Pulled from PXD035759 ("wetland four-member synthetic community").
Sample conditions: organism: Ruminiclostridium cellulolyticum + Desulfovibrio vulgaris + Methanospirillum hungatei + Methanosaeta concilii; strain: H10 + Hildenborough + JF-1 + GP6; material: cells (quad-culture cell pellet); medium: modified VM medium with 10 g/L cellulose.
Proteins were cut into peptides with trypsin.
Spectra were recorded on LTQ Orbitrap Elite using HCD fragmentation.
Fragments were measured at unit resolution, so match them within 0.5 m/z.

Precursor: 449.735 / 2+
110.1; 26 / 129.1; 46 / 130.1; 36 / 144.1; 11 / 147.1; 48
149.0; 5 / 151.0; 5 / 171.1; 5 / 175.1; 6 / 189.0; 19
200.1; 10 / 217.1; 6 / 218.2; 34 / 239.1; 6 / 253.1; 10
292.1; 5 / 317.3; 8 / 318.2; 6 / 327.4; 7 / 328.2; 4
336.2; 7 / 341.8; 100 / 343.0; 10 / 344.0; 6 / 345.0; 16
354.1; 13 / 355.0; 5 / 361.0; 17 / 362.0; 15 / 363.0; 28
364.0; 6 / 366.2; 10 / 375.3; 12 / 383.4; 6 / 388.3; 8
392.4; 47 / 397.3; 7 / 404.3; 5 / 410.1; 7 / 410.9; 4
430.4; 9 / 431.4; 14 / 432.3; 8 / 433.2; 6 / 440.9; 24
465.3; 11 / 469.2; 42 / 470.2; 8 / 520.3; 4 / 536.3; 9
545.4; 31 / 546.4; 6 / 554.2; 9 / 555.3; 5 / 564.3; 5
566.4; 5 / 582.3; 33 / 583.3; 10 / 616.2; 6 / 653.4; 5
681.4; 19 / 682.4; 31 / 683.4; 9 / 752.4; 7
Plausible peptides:
#1 DTHDIVAK (prob. 0.99)
Mods: none; Elemental formula: C38H63N11O14; Calculated monoisotopic mass: 897.4556 Da; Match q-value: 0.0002; Source protein: 4-hydroxy-tetrahydrodipicolinate synthase (dapA, B8I6L6); Taxon: Ruminiclostridium cellulolyticum; Neutral mass: 897.455 Da; Order taken from the database: none
Peak identities:
110.1,imm. H
129.1,y1-H2O
147.1,y1
189.0,a2
200.1,y2-H2O
217.1,b2
218.2,y2
317.3,y3
336.2,b3-H2O
341.8,y6²⁺
354.1,b3
392.4,y7²⁺
430.4,y4
440.9,precursor-H2O²⁺
469.2,b4
470.2,b4 isotope
545.4,y5
546.4,y5 isotope
564.3,b5-H2O
582.3,b5
583.3,b5 isotope
653.4,a6
681.4,b6
682.4,y6
683.4,y6 isotope
752.4,b7